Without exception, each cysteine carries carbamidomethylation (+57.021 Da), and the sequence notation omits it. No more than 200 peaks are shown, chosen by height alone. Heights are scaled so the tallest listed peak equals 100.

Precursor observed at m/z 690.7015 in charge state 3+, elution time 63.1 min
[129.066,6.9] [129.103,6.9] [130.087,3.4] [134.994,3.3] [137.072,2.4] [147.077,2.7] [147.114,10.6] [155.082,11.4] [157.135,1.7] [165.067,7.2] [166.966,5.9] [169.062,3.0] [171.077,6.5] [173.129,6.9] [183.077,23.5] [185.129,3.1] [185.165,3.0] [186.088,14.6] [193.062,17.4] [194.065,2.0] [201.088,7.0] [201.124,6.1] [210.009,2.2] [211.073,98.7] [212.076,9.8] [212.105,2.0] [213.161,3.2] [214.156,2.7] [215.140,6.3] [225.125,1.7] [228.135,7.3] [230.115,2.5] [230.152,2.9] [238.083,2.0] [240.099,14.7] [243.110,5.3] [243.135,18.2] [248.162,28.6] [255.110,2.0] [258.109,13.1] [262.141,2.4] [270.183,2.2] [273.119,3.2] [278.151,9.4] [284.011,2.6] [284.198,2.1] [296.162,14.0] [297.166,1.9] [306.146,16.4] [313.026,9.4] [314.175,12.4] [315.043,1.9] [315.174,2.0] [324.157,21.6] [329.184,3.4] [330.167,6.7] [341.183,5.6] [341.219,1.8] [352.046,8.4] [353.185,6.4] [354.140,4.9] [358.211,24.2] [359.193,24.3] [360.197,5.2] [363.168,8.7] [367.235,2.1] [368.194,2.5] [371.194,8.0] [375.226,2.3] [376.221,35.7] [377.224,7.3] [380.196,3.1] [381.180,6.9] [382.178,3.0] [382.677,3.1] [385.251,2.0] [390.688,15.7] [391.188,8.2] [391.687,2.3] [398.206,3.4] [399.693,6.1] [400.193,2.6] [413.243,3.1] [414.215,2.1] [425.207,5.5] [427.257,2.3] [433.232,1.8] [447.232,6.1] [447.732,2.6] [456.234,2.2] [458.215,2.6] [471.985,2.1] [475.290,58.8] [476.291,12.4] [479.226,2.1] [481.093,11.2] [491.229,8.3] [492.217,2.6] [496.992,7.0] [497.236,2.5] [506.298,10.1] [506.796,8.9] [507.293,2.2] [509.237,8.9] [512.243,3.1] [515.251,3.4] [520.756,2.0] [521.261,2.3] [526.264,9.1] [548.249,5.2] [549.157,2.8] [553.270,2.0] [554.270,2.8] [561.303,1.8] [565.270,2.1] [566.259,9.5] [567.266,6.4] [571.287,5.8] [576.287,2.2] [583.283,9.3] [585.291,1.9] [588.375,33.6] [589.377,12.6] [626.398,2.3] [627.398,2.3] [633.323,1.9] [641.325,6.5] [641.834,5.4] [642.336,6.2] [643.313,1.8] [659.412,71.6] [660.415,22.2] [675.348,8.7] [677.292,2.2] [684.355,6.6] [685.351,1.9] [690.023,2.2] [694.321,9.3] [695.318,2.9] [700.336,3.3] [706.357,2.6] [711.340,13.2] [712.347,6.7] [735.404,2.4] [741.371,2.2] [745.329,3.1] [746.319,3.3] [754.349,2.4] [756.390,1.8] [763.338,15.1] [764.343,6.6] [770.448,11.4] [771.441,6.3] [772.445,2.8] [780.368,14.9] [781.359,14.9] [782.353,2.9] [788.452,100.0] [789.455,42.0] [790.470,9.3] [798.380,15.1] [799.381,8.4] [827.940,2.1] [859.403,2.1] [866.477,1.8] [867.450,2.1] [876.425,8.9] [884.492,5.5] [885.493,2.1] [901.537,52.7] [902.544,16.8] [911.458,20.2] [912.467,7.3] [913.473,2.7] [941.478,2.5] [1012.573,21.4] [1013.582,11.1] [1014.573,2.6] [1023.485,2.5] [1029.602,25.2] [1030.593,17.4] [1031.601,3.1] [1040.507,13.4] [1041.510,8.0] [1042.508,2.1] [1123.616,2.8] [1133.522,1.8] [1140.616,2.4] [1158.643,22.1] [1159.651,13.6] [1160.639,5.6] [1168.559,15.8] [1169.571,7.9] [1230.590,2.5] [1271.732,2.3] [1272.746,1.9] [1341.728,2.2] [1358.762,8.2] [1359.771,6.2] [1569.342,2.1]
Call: (+42.01)-EGLGQGQSLEQLEALVQTK (almost certain)
Modifications: acetylation on the N-terminus
Elemental formula: C88H148N24O33
Monoisotopic mass: 2069.0641 Da
Share of listed intensity explained: 62%
Protein match: Homer protein homolog 3 (HOMER3, Q9NSC5)
Position in protein: 249-267
Measured neutral mass: 2069.083 Da
Stretches of unproven order: E1-Q7
Peak annotations: 788.45 y7, 211.07 b2-H2O, 659.41 y6, 475.29 y4, 901.54 y8, 789.46 y7 13C, 376.22 y3, 588.38 y5, 248.16 y2, 1029.60 y9, 359.19 y3-NH3, 358.21 y3-H2O, 660.42 y6 13C, 1158.64 y10, 324.16 b3-H2O, 1012.57 y9-NH3, 243.14 internal LE, 902.54 y8 13C, 781.36 b8-H2O, 240.10 internal EQ-H2O, 186.09 internal GQ, 1159.65 y10 13C, 258.11 internal EQ, 589.38 y5 13C, 476.29 y4 13C, 314.18 a3, 770.45 y7-H2O, 1013.58 y9-NH3 13C, 147.11 y1, 506.30 y9-H2O 2+, 212.08 b2-H2O 13C, 566.26 b6-H2O, 694.32 b7-H2O, 509.24 b5-H2O, 506.80 y9-H2O 2+ 13C, 1358.76 y12, 371.19 internal LEQ, 377.22 y3 13C, 228.14 internal VQ, 201.09 a2, 129.10 y1-H2O, 381.18 b4-H2O, 173.13 internal SL-CO, 330.17 internal SLE, 567.27 b6-H2O 13C, 353.19 internal LEQ-H2O, 215.14 internal LE-CO, 1359.77 y12 13C, 201.12 internal SL, 243.11 internal GQG, 360.20 y3-NH3 13C, 130.09 y1-NH3, 329.18 internal QSL, 273.12 internal GQS, 213.16 internal LV, 413.24 internal EALV, 185.13 internal AL, 185.17 internal LV-CO, 230.15 y2-H2O, 230.12 internal QT, 1023.49 b10-H2O, 735.40 y13-NH3 2+, 1271.73 y11, 427.26 internal LEAL, 507.29 y9-H2O 2+ 13C2, 1341.73 y12-NH3, 284.20 internal ALV, 827.94 y15-NH3 2+, 255.11 internal GQS-H2O, 212.11 internal QT-H2O, 1272.75 y11 13C, 341.22 internal LVQ, 225.13 internal LE-H2O, 157.14 internal AL-CO

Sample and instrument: Sample from Homo sapiens. The proteins underwent trypsin digestion. Note that fragmentation was by HCD.